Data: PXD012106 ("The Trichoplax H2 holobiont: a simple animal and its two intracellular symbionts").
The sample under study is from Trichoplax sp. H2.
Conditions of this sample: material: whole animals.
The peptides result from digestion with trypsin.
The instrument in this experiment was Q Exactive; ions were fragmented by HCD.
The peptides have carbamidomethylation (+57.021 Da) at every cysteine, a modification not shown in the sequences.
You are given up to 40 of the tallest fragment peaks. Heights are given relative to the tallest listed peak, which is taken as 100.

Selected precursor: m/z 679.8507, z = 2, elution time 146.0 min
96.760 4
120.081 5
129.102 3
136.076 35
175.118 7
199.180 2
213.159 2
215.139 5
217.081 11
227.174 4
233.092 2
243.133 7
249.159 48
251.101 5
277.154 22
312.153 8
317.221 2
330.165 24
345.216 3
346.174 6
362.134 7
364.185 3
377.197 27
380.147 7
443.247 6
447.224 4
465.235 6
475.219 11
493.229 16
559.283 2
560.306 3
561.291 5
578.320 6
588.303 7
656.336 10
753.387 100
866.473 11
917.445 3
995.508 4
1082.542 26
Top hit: LYSELPPTGPER - 99%
Modified residues: none; Elemental formula: C61H95N15O20; Calculated mass: 1357.6878 Da; Precursor mass error: -0.7 ppm; Explained intensity: 89%; Protein: long-chain-fatty-acid--CoA ligase (TRIADDRAFT_49993, B3RRR3); Protein positions: 182-193; Observed mass: 1357.687 Da; Residues whose order the peaks leave open: L1-Y2, T8-E11
Ions assigned: Y immonium 136.08, y1 175.12, int EL-CO 215.14, int SE 217.08, int YS-H2O 233.09, int EL 243.13, a2 249.16, int YS 251.10, b2 277.15, int SEL-H2O 312.15, int SEL 330.17, b3-H2O 346.17, int YSE-H2O 362.13, b3 364.19, y7(2+) 377.20, int YSE 380.15, a4 465.24, b4-H2O 475.22, b4 493.23, y5 559.28, b5-H2O 588.30, y6 656.34, y7 753.39, y8 866.47, y9 995.51, y10 1082.54